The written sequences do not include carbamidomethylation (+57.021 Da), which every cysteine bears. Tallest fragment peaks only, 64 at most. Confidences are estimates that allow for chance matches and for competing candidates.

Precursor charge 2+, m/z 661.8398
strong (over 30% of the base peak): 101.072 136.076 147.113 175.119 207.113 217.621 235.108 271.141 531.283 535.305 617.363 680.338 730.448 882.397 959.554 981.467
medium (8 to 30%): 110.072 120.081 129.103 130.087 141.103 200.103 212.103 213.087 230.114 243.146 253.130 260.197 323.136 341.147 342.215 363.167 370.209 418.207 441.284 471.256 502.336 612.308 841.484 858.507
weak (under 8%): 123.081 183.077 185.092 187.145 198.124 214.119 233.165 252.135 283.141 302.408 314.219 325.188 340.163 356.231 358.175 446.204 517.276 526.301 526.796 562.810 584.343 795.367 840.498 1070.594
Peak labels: 101.07 [immonium Q], 136.08 [immonium Y], 175.12 [y1], 314.22 [a2], 325.19 [b2-NH3], 342.22 [b2], 418.21 [y3], 441.28 [b3], 517.28 [y4], 612.31 [y9^2], 680.34 [y5], 795.37 [y6], 882.40 [y7], 981.47 [y8]
Interpretation: VK(gg)VSDYVQDR
Confidence: 99%
Elemental formula: C56H91N17O20; Theoretical neutral mass: 1321.6626 Da; Intensity explained: 34%; Protein: tRNA (guanine-N(7)-)-methyltransferase (METTL1, Q9UBP6); Protein positions: 110-119; Species: Homo sapiens

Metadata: The specimen is from Homo sapiens. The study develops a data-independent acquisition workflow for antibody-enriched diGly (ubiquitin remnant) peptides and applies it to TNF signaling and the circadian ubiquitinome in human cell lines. Sample details: strain: U2OS; material: cells; treatment: MG132 (proteasome inhibitor); dose: 10 µM; time: 4 h; medium: DMEM with 10% fetal bovine serum; extract: diGly (K-ε-GG) antibody enrichment; fraction: pool P2. The proteins underwent trypsin digestion. Instrument: Q Exactive; fragmentation: HCD.